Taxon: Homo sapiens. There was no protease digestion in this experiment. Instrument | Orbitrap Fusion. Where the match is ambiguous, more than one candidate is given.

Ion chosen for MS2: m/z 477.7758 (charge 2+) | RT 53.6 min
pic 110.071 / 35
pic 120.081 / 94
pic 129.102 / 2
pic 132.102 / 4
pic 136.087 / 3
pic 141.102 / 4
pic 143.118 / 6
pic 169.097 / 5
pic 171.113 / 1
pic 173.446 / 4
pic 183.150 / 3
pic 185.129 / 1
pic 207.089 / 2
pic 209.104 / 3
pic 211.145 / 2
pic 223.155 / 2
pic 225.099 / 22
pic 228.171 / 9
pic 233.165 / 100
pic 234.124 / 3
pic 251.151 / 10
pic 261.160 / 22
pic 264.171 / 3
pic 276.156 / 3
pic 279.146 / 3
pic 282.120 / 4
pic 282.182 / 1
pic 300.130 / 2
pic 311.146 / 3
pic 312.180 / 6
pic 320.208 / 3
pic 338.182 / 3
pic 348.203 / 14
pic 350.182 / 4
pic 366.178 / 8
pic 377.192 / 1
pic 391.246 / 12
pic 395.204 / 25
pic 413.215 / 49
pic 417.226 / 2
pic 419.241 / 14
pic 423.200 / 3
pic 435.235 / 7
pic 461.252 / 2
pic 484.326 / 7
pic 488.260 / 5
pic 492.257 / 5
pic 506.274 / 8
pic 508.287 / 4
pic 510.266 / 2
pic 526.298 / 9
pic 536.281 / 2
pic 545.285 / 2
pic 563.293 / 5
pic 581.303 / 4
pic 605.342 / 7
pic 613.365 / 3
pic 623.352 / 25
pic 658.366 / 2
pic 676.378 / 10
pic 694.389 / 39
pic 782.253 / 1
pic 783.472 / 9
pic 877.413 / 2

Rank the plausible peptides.
FIAPLHSGI
ID confidence: 99%

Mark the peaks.
233.165 is a2; 120.081 is imm F; 413.215 is y4; 694.389 is y7; 110.071 is imm H; 623.352 is y6; 395.204 is y4-18; 225.099 is int(HS); 261.160 is b2; 419.241 is int(APLH); 348.203 is int(PLH); 251.151 is int(LH); 676.378 is y7-18; 526.298 is y5; 605.342 is y6-18; 435.235 is int(PLHS); 312.180 is y6(2+); 492.257 is int(PLHSG); 169.097 is int(AP); 508.287 is y5-18; 282.120 is int(HSG); 141.102 is int(AP-28); 132.102 is y1; 276.156 is y3; 183.150 is int(PL-28); 338.182 is int(LHS); 211.145 is int(PL); 223.155 is int(LH-28); 207.089 is int(HS-18); 171.113 is y2-18; 185.129 is int(IA); 282.182 is int(IAP)

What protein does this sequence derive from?
Methionine synthase (MTR, Q99707), residues 1085 to 1093.

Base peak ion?
The annotation at m/z 233.165 is a2, which stands for the first 2 residues (FI), charge 1+, minus CO.

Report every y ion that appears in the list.
y1, y3, y4, y5, y6 and y7.

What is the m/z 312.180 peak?
The signal at m/z 312.180 corresponds to y6(2+), namely the last 6 residues (PLHSGI), charge 2+.